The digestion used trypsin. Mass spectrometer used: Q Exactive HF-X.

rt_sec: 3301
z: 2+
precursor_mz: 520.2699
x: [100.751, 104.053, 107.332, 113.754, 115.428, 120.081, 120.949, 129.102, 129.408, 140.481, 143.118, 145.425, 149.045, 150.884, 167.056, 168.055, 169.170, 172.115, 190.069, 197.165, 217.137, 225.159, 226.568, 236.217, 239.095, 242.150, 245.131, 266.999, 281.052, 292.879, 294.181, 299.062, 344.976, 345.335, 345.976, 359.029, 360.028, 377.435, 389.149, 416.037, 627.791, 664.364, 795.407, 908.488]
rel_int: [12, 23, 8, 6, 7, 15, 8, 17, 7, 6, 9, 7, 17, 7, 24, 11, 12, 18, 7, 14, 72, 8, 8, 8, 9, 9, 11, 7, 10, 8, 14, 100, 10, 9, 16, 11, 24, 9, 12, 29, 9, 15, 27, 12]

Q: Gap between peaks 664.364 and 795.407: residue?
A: Peak-to-peak difference 131.043; matches methionine (M), residue mass 131.040.

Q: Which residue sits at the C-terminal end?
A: Lysine [K].

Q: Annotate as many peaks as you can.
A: 104.053 imm(M), 120.081 imm(F), 129.102 y1-H2O, 217.137 a2, 245.131 b2, 294.181 y2, 389.149 int. MDAA, 664.364 y6, 795.407 y7, 908.488 y8

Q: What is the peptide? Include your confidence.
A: MLMDAAIFK
Certainty: very high, 98%

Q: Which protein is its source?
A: Conserved protein TB16.3 (TB16.3, O53519, Mycobacterium tuberculosis), residues 54 to 62.